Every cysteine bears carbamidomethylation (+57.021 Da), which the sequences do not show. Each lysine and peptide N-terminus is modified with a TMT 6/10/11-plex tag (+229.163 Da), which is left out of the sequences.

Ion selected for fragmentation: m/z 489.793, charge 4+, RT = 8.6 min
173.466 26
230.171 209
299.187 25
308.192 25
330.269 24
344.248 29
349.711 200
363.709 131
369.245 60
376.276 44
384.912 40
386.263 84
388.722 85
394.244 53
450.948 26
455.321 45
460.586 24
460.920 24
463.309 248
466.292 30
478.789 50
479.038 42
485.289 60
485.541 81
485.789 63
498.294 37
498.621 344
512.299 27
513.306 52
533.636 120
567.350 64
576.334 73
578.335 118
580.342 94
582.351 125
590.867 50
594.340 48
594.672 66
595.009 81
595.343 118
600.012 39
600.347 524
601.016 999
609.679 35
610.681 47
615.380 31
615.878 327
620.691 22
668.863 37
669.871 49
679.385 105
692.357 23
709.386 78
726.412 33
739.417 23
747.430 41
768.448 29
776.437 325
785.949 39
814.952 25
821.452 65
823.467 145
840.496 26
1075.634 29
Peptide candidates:
1. RPNEPKPTDSK - 99%
Modifications: only the fixed ones; Elemental formula: C77[13C]12H149N20[15N]3O25; Calculated mass: 1955.1409 Da; Bond coverage: 9 of 10; Protein match: TRAF3-interacting protein 1 (CHLRE_11g467739v5, A8JBY2); Measured neutral mass: 1955.143 Da
Fragment annotation: 230.171 -> whole tag, 299.187 -> b3 2+, 363.709 -> b4 2+, 376.276 -> y1, 388.722 -> y5 2+, 394.244 -> b6 3+, 455.321 -> internal PK, 463.309 -> y2, 485.289 -> precursor-H2O 4+, 485.541 -> precursor-NH3 4+, 485.789 -> precursor-NH3 4+ iso1, 498.621 -> b9 3+, 567.350 -> y6 2+, 578.335 -> y3, 580.342 -> b3-NH3, 582.351 -> b6-NH3 2+, 590.867 -> b6 2+, 615.878 -> y7 2+, 679.385 -> y4, 709.386 -> b4-NH3, 726.412 -> b4, 747.430 -> b9 2+, 768.448 -> internal PKPTD, 776.437 -> y5, 785.949 -> y10 2+, 823.467 -> b5

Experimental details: The biological source of the sample is Chlamydomonas reinhardtii. Sample conditions: material: extracellular vesicles from culture medium. Protein cleavage by trypsin. Mass spectrometer: Orbitrap Fusion. Fragmentation method: HCD.